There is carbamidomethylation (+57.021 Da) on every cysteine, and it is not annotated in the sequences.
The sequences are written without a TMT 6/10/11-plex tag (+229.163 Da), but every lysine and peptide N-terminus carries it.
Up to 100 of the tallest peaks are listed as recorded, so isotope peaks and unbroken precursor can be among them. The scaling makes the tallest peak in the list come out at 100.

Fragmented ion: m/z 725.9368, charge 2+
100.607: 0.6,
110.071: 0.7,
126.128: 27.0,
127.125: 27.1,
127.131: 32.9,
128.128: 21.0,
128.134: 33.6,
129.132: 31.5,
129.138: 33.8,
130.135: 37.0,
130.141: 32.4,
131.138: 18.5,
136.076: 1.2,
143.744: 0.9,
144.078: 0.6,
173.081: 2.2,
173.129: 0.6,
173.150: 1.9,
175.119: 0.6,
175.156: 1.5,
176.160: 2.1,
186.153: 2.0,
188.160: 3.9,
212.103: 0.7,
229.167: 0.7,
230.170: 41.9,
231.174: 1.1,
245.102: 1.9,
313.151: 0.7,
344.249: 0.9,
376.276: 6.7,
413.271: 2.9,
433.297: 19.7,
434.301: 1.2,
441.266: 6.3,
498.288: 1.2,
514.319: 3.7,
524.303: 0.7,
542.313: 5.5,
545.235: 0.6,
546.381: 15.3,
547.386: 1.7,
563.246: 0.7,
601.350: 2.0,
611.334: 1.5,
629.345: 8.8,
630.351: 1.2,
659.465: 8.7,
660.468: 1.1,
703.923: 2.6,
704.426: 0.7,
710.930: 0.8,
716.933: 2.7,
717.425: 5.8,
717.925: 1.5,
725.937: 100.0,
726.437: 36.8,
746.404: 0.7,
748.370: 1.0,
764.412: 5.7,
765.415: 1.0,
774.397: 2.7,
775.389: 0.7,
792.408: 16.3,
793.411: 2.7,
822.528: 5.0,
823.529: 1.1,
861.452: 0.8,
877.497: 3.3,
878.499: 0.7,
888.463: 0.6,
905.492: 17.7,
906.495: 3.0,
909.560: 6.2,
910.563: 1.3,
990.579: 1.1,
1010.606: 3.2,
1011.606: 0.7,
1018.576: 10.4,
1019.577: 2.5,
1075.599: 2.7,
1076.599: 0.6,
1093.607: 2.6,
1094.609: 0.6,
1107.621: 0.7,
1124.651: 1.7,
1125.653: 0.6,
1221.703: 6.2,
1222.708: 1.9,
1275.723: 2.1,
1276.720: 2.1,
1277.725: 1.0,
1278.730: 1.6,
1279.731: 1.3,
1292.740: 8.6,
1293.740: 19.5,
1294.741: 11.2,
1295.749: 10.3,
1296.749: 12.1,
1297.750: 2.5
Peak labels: precursor^2 = 725.937 | cleaved tag = 230.170 | tag reporter = 130.135 | precursor^2+i = 726.437 | tag reporter = 129.138 | tag reporter = 128.134 | tag reporter = 127.131 | tag reporter = 130.141 | tag reporter = 129.132 | tag reporter = 127.125 | tag reporter = 126.128 | tag reporter = 128.128 | y2 = 433.297 | tag reporter = 131.138 | b6 = 905.492 | b5 = 792.408 | y3 = 546.381 | b7 = 1018.576 | b4 = 629.345 | y4 = 659.465 | y1 = 376.276 | b2 = 441.266 | y6 = 909.560 | precursor-NH3^2 = 717.425 | a5 = 764.412 | b3 = 542.313 | y5 = 822.528 | a3 = 514.319 | a6 = 877.497 | y7 = 1010.606 | b6+i = 906.495 | a2 = 413.271 | b5-H2O = 774.397 | b8 = 1075.599 | precursor-H2O^2 = 716.933 | b5+i = 793.411 | b7+i = 1019.577 | a4 = 601.350 | y8 = 1124.651 | y3+i = 547.386 | precursor-NH3^2+i = 717.925 | b4-H2O = 611.334 | y6+i = 910.563 | b4+i = 630.351 | immonium Y = 136.076 | y2+i = 434.301 | cleaved tag+i = 231.174 | y5+i = 823.529 | y4+i = 660.468 | a7 = 990.579 | a5+i = 765.415 | y8-NH3 = 1107.621 | b3-H2O = 524.303 | y7+i = 1011.606 | a6+i = 878.499 | b5-NH3 = 775.389 | y8+i = 1125.653 | b6-NH3 = 888.463 | b8+i = 1076.599
Match: PNTSYIIGK, probability 99%
Cleavages seen: 8 of 8 | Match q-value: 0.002 | Organism: Rattus norvegicus | Neutral mass: 1449.859 Da

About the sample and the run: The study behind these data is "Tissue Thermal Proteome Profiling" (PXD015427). Source organism: Rattus norvegicus. The digestion used trypsin. The peptide ions were fragmented by HCD; the mass spectrometer was Q Exactive.